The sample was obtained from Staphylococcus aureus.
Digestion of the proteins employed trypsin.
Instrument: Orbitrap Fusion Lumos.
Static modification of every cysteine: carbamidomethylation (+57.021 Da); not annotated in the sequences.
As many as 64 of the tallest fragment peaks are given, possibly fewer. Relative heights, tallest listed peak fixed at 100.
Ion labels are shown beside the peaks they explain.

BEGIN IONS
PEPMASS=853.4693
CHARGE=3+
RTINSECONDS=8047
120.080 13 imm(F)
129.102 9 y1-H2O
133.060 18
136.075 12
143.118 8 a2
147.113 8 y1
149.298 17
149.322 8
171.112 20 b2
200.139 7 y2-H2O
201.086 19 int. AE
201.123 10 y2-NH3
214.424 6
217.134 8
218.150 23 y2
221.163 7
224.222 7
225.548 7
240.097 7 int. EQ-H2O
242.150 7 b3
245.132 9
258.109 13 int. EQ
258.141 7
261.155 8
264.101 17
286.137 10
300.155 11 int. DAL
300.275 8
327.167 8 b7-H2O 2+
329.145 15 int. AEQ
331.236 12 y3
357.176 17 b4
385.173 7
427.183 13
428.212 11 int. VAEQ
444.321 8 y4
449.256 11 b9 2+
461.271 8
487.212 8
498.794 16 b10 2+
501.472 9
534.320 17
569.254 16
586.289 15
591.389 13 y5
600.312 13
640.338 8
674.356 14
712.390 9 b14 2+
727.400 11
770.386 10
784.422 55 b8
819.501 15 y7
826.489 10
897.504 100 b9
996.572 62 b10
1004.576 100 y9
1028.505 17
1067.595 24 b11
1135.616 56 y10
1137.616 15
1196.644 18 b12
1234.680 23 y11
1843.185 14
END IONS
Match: VAADKDALLVAEQVMGQLDFLIAK
Confidence: 99%
Theoretical neutral mass: 2557.3826 Da; Bonds covered: 17 of 23; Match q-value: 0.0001; Neutral mass: 2557.386 Da; Specificity: one end was not made by the enzyme; Residues whose order the peaks leave open: V1-A2, K5-L8, G16-Q17, L18-D19